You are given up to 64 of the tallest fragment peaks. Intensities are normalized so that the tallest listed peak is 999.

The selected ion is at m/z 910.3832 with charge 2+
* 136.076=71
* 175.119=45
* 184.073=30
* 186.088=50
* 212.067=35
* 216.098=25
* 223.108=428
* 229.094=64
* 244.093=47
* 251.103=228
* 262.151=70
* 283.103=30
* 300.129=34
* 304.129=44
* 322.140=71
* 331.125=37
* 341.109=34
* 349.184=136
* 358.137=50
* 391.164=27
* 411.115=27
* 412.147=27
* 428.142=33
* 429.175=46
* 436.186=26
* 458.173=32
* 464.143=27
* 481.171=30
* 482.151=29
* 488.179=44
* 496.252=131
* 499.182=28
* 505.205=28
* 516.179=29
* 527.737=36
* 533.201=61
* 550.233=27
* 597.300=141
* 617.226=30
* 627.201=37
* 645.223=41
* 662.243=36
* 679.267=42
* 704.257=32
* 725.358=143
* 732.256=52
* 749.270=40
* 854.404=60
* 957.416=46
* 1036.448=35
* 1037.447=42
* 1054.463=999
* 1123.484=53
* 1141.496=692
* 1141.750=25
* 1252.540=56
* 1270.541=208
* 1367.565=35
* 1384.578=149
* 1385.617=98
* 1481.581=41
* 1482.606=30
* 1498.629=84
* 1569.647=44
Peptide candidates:
1. SYANNESPCEQTFSSR	very strong
Elemental formula: C74H110N22O30S
Precursor mass error: +2.2 ppm
Matched intensity: 85%
Residues whose order the peaks leave open: S1-Y2
Marked peaks:
* 136.076=71 Imm-Y
* 175.119=45 y1
* 184.073=30 unknown
* 186.088=50 internal AN
* 212.067=35 unknown
* 216.098=25 internal NE-CO
* 223.108=428 a2
* 229.094=64 internal NN
* 244.093=47 internal NE
* 251.103=228 b2
* 262.151=70 y2
* 283.103=30 unknown
* 300.129=34 internal ANN
* 304.129=44 b3-H2O
* 322.140=71 b3
* 331.125=37 internal NES
* 341.109=34 unknown
* 349.184=136 y3
* 358.137=50 internal NNE
* 391.164=27 unknown
* 411.115=27 unknown
* 412.147=27 unknown
* 428.142=33 unknown
* 429.175=46 internal ANNE
* 436.186=26 b4
* 458.173=32 internal PCEQ
* 464.143=27 unknown
* 481.171=30 unknown
* 482.151=29 unknown
* 488.179=44 unknown
* 496.252=131 y4
* 499.182=28 unknown
* 505.205=28 unknown
* 516.179=29 unknown
* 527.737=36 y9 2+
* 533.201=61 b5-NH3
* 550.233=27 b5
* 597.300=141 y5
* 617.226=30 unknown
* 627.201=37 unknown
* 645.223=41 unknown
* 662.243=36 b6-NH3
* 679.267=42 b6
* 704.257=32 unknown
* 725.358=143 y6
* 732.256=52 unknown
* 749.270=40 b7-NH3
* 854.404=60 y7
* 957.416=46 y8
* 1036.448=35 y9-H2O
* 1037.447=42 y9-NH3
* 1054.463=999 y9
* 1123.484=53 y10-H2O
* 1141.496=692 y10
* 1141.750=25 unknown
* 1252.540=56 y11-H2O
* 1270.541=208 y11
* 1367.565=35 y12-NH3
* 1384.578=149 y12
* 1385.617=98 unknown
* 1481.581=41 unknown
* 1482.606=30 unknown
* 1498.629=84 y13
* 1569.647=44 y14

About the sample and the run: The proteins had been digested by trypsin. Tandem mass spectra were obtained by HCD.